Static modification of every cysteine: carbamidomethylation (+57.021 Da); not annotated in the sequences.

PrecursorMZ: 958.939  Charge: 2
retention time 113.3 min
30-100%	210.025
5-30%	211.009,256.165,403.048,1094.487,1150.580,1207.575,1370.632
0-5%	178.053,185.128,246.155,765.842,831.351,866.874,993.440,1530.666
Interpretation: ALAMCYLTCKNESEAR
Probability correct: 99%
Mods: only the fixed ones
Elemental formula: C78H129N23O27S3
Bond coverage: 8 of 15
Measured neutral mass: 1915.863 Da
Fragment assignments:
ion	m/z
b2	185.128
y2	246.155
b3	256.165
y12++	765.842
y13++	831.351
y14++	866.874
y8	993.440
y9	1094.487
y10	1207.575
y11	1370.632
y12	1530.666

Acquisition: Species: Pseudomonas putida KT2440. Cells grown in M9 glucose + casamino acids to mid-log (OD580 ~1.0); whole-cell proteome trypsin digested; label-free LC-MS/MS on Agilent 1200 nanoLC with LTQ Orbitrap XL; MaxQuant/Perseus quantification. Sample conditions: strain: PaW85 (KT2440 isogenic); material: whole cells; genotype: truA deletion; medium: M9 glucose + casamino acids; time: mid-log phase. Protease for the digest: trypsin. Instrument: LTQ Orbitrap XL.